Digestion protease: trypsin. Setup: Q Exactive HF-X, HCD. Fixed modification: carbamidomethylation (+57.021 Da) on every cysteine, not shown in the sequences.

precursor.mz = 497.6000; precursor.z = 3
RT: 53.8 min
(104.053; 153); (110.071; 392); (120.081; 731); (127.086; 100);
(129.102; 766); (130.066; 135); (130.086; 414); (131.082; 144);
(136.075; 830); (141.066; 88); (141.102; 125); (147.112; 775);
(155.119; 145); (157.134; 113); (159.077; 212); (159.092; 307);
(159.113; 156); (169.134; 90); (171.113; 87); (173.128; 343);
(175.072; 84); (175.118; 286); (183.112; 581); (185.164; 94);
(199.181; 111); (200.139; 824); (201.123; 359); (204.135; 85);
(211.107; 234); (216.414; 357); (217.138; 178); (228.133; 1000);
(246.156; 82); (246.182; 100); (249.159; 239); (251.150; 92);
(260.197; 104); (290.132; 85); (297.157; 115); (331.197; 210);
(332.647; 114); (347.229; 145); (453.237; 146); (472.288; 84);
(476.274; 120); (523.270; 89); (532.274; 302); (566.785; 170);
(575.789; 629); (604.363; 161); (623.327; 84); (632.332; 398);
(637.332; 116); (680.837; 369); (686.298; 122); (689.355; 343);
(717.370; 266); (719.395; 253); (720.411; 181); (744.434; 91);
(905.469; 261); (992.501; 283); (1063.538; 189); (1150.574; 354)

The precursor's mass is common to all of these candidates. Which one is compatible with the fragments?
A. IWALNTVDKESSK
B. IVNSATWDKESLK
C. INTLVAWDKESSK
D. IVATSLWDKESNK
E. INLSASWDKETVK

Answer: E
Number of matched b and y ions: 2 for A, 9 for B, 4 for C, 3 for D and 16 for E.

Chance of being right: 0.99
Peak assignments: 228.13 b2; 200.14 a2; 147.11 y1; 129.10 y1-H2O; 575.79 y10++; 183.11 internal-LS-H2O; 130.09 y1-NH3; 632.33 y11++; 680.84 y12-NH3++; 201.12 internal-LS; 1150.57 y10; 173.13 internal-LS-CO; 689.36 y12++; 159.09 imm. W; 532.27 y9++; 992.50 y8; 905.47 y7; 719.40 y6; 211.11 b2-NH3; 159.08 internal-SA; 1063.54 y9; 566.79 y10-H2O++; 604.36 y5; 453.24 y7++; 347.23 y3; 131.08 internal-SA-CO; 476.27 y4; 246.18 y2; 523.27 y9-H2O++; 141.07 internal-SA-H2O; 623.33 y11-H2O++